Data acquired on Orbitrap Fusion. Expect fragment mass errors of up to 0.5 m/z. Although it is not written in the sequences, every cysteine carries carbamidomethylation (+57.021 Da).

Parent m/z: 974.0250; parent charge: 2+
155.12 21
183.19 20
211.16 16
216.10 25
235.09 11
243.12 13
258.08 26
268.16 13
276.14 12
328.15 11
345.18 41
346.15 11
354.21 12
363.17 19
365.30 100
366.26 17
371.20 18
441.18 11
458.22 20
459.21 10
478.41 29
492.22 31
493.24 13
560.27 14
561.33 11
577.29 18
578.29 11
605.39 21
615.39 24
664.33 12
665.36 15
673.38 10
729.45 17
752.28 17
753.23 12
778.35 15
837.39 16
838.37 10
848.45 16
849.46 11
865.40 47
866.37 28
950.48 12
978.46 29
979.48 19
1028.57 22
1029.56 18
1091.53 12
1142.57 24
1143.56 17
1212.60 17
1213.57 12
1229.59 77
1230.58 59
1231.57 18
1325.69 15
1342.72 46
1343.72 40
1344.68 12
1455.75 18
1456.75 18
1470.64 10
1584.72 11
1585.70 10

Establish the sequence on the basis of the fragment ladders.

At charge 2+, a precursor m/z of 974.0250 gives a neutral mass of 1946.035 Da.

From the C-terminus, the y series, with water plus one proton (19.018) as its origin:
y 155.12: +136.10 = a stretch that the mass alone does not identify
y 268.16: +113.04 = L/I
y 365.30: +97.14 = P
y 478.41: +113.11 = L/I
y 615.39: +136.98 = H
y 729.45: +114.06 = N
y 1028.57: +299.12 = possibly L/I + W
y 1142.57: +114.00 = N
y 1229.59: +87.02 = S
y 1342.72: +113.13 = L/I
y 1455.75: +113.03 = L/I
What is left from the last y ion to MH+: 491.29 = a stretch that the mass alone does not identify

For the b series, read from the N-terminus and start from a proton (1.007):
b2 235.09: +234.08 = possibly A + Y, or F + S, or H + P, or M(+15.99) + S
b3 363.17: +128.08 = K/Q
b4 492.22: +129.05 = E
b5 605.39: +113.17 = L/I

Sequence with mass gaps: [gap 234.08](K/Q)ELLSN[gap 299.12]NHLPL[gap 136.10]. Each L may be isoleucine.

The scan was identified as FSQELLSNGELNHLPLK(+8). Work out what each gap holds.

- FS: calculated 234.100, observed 234.08
- GEL: calculated 299.148, observed 299.12
- K(+8): calculated 136.109, observed 136.10
The peptide's calculated mass is 1946.035 Da.

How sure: secure
Fragment annotation: 155.12 y1, 235.09 b2, 268.16 y2, 345.18 b3-H2O, 363.17 b3, 365.30 y3, 366.26 y3 isotope, 478.41 y4, 492.22 b4, 493.24 b4 isotope, 577.29 a5, 605.39 b5, 615.39 y5, 729.45 y6, 1028.57 y9, 1142.57 y10, 1143.56 y10 isotope, 1212.60 y11-NH3, 1213.57 y11-NH3 isotope, 1229.59 y11, 1230.58 y11 isotope, 1325.69 y12-NH3, 1342.72 y12, 1343.72 y12 isotope, 1455.75 y13, 1456.75 y13 isotope